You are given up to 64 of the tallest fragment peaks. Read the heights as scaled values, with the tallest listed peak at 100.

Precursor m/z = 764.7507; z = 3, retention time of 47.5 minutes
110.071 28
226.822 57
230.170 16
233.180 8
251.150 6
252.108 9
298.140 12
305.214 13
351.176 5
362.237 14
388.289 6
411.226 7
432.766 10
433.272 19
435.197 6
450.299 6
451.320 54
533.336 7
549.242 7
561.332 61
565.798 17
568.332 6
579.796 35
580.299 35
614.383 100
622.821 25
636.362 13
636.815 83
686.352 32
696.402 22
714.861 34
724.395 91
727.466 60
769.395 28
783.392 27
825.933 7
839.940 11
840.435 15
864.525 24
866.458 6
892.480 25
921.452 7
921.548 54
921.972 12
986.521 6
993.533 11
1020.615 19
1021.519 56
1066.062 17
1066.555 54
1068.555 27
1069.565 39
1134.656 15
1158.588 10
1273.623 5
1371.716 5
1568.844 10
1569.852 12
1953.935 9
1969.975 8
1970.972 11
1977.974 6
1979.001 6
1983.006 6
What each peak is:
110.071 → imm H
251.150 → internal HL
252.108 → internal HN
298.140 → internal PAE
305.214 → whole tag
351.176 → internal HNV
362.237 → b1
432.766 → y4²⁺
433.272 → b2
435.197 → internal PAEH
451.320 → y1
533.336 → a3
549.242 → internal PAEHN
561.332 → b3
579.796 → b8²⁺
580.299 → b8²⁺+i
614.383 → y2
636.362 → y8²⁺
636.815 → b9²⁺
686.352 → b10²⁺
696.402 → a4
714.861 → b11²⁺
724.395 → b4
727.466 → y3
783.392 → b12²⁺
839.940 → b13²⁺
840.435 → b13²⁺+i
864.525 → y4
866.458 → y12²⁺
892.480 → b6
921.548 → y5
921.972 → y13-NH3²⁺
993.533 → a7
1020.615 → y6
1021.519 → b7
1134.656 → y7
1158.588 → b8
1568.844 → y11
1569.852 → y11+i
Best hit: [+304.2071]-GAQYPAEHNVGHLYK[+304.2071], 0.99
Elemental formula: C92[13C]14H160N24[15N]4O28
Calculated monoisotopic mass: 2291.2308 Da
Share of listed intensity explained: 73%
Cleavages seen: 13 of 14
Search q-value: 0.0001
Measured neutral mass: 2291.230 Da
Stretches of unproven order: P5-A6

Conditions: Digestion: trypsin. The instrument used was Orbitrap Fusion Lumos.